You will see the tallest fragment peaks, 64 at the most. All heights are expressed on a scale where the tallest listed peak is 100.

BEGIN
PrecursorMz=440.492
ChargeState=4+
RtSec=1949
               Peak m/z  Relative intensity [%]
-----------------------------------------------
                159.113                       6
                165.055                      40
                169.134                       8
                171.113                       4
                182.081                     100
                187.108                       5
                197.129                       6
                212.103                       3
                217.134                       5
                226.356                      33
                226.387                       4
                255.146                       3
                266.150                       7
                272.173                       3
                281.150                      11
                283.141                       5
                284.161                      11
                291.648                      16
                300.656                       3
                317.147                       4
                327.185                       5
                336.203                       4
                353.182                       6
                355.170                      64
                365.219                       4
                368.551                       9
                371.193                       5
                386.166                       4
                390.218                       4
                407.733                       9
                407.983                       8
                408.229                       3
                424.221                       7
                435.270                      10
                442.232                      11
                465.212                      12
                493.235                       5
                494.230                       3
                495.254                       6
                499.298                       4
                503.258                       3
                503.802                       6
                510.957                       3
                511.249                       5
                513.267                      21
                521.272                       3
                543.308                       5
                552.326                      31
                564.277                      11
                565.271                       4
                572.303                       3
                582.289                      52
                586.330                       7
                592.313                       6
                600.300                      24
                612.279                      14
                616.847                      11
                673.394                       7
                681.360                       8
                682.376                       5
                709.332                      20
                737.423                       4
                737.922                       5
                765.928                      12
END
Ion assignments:
y_8++: 435.270
y_9++ +H: 503.802
y_9+++: 336.203
y_10++ +P: 552.326
y_10+++: 368.551
y_11++ +E: 616.847
y_12++ +L: 673.394
y_14++ +GA: 737.423
y_15++ +G: 765.928
y_15+++: 510.957
y_16+++ +P: 543.308
y_16++++: 407.733
y_16++++ isotope: 407.983
y_14++ isotope: 737.922
Proposed peptides: {"MPGGALEPHAGLRPLSR": "probable, 90%"}
Modified residues: none | Theoretical neutral mass: 1757.9359 Da | Bond coverage: 8 of 16 | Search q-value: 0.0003 | Species: Homo sapiens | Neutral mass: 1757.939 Da | Order not shown by the fragments: G4-A5, A10-R17

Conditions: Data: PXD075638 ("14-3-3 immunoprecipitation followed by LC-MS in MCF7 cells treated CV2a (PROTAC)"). Sample species: Homo sapiens. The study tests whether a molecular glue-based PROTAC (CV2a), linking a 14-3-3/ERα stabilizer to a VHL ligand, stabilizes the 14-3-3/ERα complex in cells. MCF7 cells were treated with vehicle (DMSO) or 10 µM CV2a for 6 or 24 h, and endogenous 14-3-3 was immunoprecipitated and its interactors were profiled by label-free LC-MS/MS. Experimental condition: strain: MCF7; material: cells; extract: pan-14-3-3 immunoprecipitation. The proteins had been digested by trypsin. Instrument: Orbitrap Exploris 480, HCD.